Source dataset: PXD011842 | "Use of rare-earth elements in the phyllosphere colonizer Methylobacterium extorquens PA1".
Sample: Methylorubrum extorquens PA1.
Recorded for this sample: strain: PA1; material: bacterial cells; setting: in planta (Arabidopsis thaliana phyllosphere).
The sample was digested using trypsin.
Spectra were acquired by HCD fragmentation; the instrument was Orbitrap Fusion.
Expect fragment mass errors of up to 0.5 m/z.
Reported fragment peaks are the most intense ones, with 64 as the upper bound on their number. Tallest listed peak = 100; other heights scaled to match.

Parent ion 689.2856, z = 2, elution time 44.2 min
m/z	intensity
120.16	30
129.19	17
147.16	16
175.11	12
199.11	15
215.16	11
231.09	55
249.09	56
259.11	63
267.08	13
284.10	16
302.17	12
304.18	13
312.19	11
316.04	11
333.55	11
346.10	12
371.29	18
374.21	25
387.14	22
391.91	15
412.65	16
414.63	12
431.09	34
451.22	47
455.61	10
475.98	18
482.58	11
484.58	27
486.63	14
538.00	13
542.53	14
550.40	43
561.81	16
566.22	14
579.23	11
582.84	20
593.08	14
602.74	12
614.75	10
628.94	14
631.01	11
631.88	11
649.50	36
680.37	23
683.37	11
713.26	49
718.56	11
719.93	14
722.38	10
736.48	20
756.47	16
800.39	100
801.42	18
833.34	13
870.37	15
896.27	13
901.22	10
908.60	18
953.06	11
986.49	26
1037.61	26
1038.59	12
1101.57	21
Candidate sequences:
  EFDGESYVM[+15.9949]ER [high, 99%]
PTMs: oxidation on M9
Chemical formula: C58H84N14O23S
Theoretical neutral mass: 1376.5554 Da
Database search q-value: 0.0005
Source protein: Acetyl-CoA:acetoacetyl-CoA transferase, alpha subunit (atoD, A0A1S1NZ53)
Observed mass: 1376.557 Da
Residues whose order the peaks leave open: E1-F2, G4-E5
Annotated peaks:
immonium F	120.16
y1	175.11
a2	249.09
b2-H2O	259.11
y2	304.18
b3-H2O	374.21
b4-H2O	431.09
y3	451.22
y4	550.40
precursor-H2O^2	680.37
y5	713.26
y6	800.39
y6+i	801.42
y8	986.49
y9	1101.57